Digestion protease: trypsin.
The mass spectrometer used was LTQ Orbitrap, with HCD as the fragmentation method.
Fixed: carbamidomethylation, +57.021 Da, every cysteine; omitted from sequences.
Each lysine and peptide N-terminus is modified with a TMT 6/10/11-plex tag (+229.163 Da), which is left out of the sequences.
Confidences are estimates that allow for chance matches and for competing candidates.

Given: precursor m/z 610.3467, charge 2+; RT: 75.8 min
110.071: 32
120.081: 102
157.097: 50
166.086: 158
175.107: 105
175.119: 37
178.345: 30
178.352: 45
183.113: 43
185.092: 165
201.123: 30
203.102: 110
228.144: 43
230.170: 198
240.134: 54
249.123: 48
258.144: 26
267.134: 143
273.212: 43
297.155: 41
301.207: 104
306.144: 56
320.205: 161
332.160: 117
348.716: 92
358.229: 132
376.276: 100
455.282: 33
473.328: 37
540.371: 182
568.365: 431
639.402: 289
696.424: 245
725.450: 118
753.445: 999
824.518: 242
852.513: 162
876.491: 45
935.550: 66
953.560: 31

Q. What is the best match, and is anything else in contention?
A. AGPLAGGVTTF (99%)

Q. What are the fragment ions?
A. {"immonium F": 120.081, "int. GV": 157.097, "y1": 166.086, "int. TT-CO": 175.107, "int. VT-H2O": 183.113, "int. TT-H2O": 185.092, "int. VT": 201.123, "int. TT": 203.102, "tag ion": 230.170, "int. GVT-H2O": 240.134, "y2-H2O": 249.123, "int. GVT": 258.144, "y2": 267.134, "a1": 273.212, "b1": 301.207, "b2": 358.229, "b3": 455.282, "a4": 540.371, "b4": 568.365, "b5": 639.402, "b6": 696.424, "a7": 725.450, "b7": 753.445, "a8": 824.518, "b8": 852.513, "b9-H2O": 935.550, "b9": 953.560}

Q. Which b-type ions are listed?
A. b1, b2, b3, b4, b5, b6, b7, b8 and b9.